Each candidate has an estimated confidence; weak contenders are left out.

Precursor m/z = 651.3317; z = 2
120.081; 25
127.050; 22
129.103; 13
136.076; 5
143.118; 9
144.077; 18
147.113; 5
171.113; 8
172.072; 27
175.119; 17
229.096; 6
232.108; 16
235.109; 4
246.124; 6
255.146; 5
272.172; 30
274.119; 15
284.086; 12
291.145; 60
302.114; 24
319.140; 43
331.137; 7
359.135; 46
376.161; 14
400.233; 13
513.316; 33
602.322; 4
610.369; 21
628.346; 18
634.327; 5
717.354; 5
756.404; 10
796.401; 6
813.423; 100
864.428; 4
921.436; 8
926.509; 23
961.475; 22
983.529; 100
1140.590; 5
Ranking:
1. (cam)-NFGIGQDIQPR 0.80
2. none of these 0.20
Ion assignments:
120.081; 25 immonium F
127.050; 22 none
129.103; 13 none
136.076; 5 none
143.118; 9 int GI-CO
144.077; 18 a1+
147.113; 5 none
171.113; 8 int GI
172.072; 27 b1+
175.119; 17 y1+
229.096; 6 none
232.108; 16 none
235.109; 4 none
246.124; 6 none
255.146; 5 y2-NH3+
272.172; 30 y2+
274.119; 15 none
284.086; 12 none
291.145; 60 a2+
302.114; 24 b2-NH3+
319.140; 43 b2+
331.137; 7 none
359.135; 46 b3-NH3+
376.161; 14 b3+
400.233; 13 y3+
513.316; 33 y4+
602.322; 4 none
610.369; 21 none
628.346; 18 y5+
634.327; 5 none
717.354; 5 none
756.404; 10 y6+
796.401; 6 y7-NH3+
813.423; 100 y7+
864.428; 4 none
921.436; 8 none
926.509; 23 y8+
961.475; 22 none
983.529; 100 y9+
1140.590; 5 none

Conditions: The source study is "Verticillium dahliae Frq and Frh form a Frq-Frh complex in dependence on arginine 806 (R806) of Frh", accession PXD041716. The sample was taken from Verticillium dahliae JR2. Sample details: strain: JR2; material: mycelium; medium: simulated xylem medium; time: 2 days; extract: GFP pull-down eluate. Proteins were proteolysed with trypsin. The experiment used Q Exactive HF as its mass spectrometer. Where isotope peaks gave a fragment's charge, it was converted to its singly charged m/z.